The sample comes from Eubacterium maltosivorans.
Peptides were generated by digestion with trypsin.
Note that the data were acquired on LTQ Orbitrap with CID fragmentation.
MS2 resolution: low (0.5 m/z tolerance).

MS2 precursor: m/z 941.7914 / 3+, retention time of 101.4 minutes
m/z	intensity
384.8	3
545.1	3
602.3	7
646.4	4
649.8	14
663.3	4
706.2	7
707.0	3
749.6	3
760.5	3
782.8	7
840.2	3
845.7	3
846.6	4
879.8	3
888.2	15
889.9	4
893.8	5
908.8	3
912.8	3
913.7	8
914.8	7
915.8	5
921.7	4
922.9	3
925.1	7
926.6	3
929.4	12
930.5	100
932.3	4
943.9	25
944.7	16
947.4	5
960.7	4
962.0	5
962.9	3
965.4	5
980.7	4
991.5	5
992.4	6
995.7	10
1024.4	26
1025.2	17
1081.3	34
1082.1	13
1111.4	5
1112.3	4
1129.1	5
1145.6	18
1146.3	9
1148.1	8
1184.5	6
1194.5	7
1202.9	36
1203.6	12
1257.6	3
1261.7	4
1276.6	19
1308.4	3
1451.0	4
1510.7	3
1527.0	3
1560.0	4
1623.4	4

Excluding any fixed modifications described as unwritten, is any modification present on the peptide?
No, there is none to report.

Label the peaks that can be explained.
602.3 → y6
846.6 → y8
649.8 → y12++
749.6 → y14++
930.5 → y17++
995.7 → y18++
1024.4 → y19++
1081.3 → y20++
1202.9 → y22++
1276.6 → y23++
663.3 → b6
965.4 → b9
1111.4 → b20++
947.4 → b9-H2O
888.2 → y24-H2O+++ or y24-NH3+++
1145.6 → y21++ or b11-H2O

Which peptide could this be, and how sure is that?
GSQFNENGMPTYSLPLKIEDAPEGTK
Posterior probability: 99%